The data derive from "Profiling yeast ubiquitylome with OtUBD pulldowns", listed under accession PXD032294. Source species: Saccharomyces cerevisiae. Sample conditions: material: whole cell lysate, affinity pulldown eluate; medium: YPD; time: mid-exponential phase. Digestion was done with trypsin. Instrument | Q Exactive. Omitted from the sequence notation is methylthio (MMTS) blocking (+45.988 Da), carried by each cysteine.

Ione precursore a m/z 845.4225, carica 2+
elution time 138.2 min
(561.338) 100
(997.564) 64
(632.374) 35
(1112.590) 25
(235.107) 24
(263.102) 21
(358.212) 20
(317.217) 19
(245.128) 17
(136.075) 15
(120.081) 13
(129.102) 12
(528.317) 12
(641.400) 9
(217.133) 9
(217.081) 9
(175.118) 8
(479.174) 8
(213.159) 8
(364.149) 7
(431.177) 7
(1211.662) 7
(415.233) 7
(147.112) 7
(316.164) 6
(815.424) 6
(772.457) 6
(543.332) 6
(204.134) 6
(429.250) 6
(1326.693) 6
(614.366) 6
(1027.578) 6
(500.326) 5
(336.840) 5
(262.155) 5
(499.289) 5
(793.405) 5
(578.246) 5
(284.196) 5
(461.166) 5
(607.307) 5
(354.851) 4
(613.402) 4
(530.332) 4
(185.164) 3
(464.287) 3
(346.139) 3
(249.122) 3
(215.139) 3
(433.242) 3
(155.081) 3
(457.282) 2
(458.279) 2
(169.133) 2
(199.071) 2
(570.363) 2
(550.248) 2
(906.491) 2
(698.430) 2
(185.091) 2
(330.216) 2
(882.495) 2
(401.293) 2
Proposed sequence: DFTDVDPQEIELIR [99%]
PTMs: none
Precursor error: +2.8 ppm
Matched intensity: 36%
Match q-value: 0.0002
Order taken from the database: D1-F2, P7-Q8, E9-I10
What each peak is: 175.118 -> y1; 401.293 -> y3; 530.332 -> y4; 772.457 -> y6; 997.564 -> y8; 499.289 -> y8^2+; 1112.590 -> y9; 1211.662 -> y10; 1326.693 -> y11; 263.102 -> b2; 364.149 -> b3; 479.174 -> b4; 578.246 -> b5; 882.495 -> y7-H2O; 346.139 -> b3-H2O; 461.166 -> b4-H2O; 235.107 -> a2; 550.248 -> a5; 431.177 -> TDVD internal; 120.081 -> immonium F